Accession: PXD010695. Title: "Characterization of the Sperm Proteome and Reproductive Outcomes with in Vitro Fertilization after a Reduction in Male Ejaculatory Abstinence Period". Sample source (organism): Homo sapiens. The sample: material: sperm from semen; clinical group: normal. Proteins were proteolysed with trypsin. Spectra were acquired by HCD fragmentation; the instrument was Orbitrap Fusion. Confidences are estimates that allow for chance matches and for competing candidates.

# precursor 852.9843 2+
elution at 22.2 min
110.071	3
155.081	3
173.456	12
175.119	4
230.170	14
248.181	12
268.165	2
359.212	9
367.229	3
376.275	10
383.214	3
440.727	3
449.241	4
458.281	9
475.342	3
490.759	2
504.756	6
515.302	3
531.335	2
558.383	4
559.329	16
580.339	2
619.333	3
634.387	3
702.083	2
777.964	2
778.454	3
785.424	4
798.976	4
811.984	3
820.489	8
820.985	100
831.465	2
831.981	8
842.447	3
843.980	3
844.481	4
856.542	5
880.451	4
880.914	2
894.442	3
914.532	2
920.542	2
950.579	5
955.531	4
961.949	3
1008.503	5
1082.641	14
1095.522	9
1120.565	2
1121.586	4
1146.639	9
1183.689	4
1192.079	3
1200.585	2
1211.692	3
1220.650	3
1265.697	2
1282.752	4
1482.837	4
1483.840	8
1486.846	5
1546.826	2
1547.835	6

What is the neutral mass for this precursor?
Mass (neutral) 1703.954 Da, computed as (m/z − 1.00728) × 2.

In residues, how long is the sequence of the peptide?
The peptide is 11 residues long.

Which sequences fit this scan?
[TMT6plex]-EVTPEGLQM[Oxidation]VK[TMT6plex] (confident, 99%)

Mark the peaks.
230.17 → whole tag
359.21 → b(1)
376.28 → y(1)
458.28 → b(2)
475.34 → y(2)
531.34 → a(3)
558.38 → y(3)-CH4SO
559.33 → b(3)
785.42 → b(5)
820.99 → parent-CH4SO^2
842.45 → b(6)
843.98 → parent-H2O^2
844.48 → parent-H2O^2 M+1
856.54 → y(6)-CH4SO
920.54 → y(6)
955.53 → b(7)
1082.64 → y(8)-CH4SO
1146.64 → y(8)
1183.69 → y(9)-CH4SO
1265.70 → b(10)-CH4SO
1282.75 → y(10)-CH4SO